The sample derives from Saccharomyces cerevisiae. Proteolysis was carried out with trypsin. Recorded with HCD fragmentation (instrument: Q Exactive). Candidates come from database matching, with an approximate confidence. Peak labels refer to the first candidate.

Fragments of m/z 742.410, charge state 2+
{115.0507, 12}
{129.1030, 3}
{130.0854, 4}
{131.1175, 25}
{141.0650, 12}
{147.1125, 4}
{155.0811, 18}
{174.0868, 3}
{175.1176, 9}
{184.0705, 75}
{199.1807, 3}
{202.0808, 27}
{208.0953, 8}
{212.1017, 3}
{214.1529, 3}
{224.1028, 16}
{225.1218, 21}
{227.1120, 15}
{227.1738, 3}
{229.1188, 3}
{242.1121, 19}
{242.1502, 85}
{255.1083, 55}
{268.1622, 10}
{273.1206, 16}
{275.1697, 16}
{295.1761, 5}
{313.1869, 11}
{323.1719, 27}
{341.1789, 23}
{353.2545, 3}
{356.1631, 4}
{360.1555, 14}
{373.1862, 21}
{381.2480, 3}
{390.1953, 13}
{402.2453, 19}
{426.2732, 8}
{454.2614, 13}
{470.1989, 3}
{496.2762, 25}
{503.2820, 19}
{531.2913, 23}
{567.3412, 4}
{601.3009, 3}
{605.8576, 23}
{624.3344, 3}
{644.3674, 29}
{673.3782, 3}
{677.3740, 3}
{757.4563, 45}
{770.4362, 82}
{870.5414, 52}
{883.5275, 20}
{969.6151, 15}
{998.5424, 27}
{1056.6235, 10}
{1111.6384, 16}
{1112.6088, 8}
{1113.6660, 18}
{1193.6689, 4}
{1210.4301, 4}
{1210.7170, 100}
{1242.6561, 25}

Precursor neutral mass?
From (m/z − 1.00728) × 2 we get 1482.805 Da.

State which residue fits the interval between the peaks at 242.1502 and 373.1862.
A gap of 131.0360 fits methionine (M), residue mass 131.0405.

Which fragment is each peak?
147.1125 = y1; 275.1697 = y3; 390.1953 = y4; 503.2820 = y5; 673.3782 = y7; 770.4362 = y8; 883.5275 = y9; 998.5424 = y10; 1111.6384 = y11; 1242.6561 = y12; 242.1502 = b2; 373.1862 = b3; 601.3009 = b5; 129.1030 = y1-H2O; 130.0854 = y1-NH3; 225.1218 = b2-NH3; 356.1631 = b3-NH3; 214.1529 = a2; 268.1622 = internal-LPG; 360.1555 = internal-MLD; 381.2480 = internal-LPGI; 496.2762 = internal-PGIID

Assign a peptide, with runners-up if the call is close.
IQMLDLPGIIDGAK, 99%

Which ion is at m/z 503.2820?
Peak m/z 503.2820 -> y5: the last 5 residues (IDGAK), charge 1+.

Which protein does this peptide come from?
Ribosome-interacting GTPase 1 (RBG1, P39729), residues 114 to 127.